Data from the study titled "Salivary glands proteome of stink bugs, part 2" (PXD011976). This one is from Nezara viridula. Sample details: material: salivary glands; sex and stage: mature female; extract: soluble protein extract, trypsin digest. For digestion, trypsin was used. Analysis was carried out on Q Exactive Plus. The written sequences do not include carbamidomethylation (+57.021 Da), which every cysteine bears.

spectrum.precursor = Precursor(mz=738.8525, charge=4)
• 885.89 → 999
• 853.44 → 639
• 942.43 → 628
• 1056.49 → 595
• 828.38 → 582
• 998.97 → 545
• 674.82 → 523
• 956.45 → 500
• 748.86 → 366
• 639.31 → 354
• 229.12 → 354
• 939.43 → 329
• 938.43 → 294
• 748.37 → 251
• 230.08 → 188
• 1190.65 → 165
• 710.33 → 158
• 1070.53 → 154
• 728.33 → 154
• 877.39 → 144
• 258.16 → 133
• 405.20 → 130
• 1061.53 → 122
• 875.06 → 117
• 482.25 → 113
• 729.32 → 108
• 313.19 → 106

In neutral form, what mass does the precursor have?
Computed: 2951.381 Da. Method: (m/z − 1.00728) × 4.

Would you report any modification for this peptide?
No modifications to list.

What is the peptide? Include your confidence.
QALWDNLDIIDCFATDHAPHTIEEK, confident, 99%

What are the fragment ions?
405.20	y(3)
853.44	y(7)
1061.53	y(9)
639.31	y(11)(2+)
674.82	y(12)(2+)
748.37	y(13)(2+)
828.38	y(14)(2+)
885.89	y(15)(2+)
942.43	y(16)(2+)
998.97	y(17)(2+)
1056.49	y(18)(2+)
313.19	b(3)
728.33	b(6)
956.45	b(8)
877.39	y(15)-NH3(2+)
482.25	b(4)-NH3
710.33	b(6)-H2O
938.43	b(8)-H2O
939.43	b(8)-NH3
229.12	int. LD
230.08	int. DN

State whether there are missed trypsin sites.
No missed cleavages.

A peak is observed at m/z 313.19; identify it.
m/z 313.19 is assigned as b(3), that is, the first 3 residues (QAL), charge 1+.